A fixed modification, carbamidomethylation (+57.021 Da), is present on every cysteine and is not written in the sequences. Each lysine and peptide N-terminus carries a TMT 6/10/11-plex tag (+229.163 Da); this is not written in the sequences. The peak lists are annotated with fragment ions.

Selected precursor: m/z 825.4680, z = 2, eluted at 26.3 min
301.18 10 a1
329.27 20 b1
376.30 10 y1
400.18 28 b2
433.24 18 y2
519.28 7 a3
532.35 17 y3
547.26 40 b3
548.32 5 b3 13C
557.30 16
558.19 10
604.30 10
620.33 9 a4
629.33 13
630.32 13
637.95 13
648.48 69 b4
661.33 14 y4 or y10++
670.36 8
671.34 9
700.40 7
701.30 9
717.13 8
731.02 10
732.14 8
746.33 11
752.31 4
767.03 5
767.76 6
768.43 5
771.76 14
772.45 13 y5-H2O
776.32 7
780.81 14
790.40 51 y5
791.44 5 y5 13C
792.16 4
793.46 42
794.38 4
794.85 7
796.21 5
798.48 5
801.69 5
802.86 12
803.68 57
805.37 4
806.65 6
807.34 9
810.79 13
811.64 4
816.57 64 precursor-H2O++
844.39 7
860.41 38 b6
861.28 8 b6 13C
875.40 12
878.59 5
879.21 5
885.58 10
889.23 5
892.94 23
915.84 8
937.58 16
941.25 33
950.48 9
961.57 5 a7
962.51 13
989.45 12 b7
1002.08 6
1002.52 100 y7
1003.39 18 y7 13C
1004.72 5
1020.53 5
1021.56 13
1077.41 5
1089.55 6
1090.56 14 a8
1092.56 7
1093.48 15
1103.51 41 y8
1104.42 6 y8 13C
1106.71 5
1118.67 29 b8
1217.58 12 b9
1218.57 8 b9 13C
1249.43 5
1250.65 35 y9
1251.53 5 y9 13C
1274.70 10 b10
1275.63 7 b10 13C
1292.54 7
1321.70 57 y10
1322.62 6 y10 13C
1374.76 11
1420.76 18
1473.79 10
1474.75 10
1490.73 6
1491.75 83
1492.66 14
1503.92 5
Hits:
  VAFTPDEEVGK: 99%
PTMs: only the fixed ones | Chemical formula: C69[13C]8H122N14[15N]2O23 | Error: +8.3 ppm | Bond coverage: 9 of 10 | Protein: Peptidase T (pepT, P65804) | Taxon: Escherichia coli | Neutral mass: 1648.921 Da

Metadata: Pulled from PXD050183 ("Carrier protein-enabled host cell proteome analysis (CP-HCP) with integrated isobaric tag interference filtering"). Origin (species): Escherichia coli. Experimental condition: strain: DH5-alpha; material: cell lysate digest; medium: LB broth. The sample was digested using trypsin. Fragmentation was carried out by CID, with Orbitrap Fusion as the instrument. Expect fragment mass errors of up to 0.5 m/z.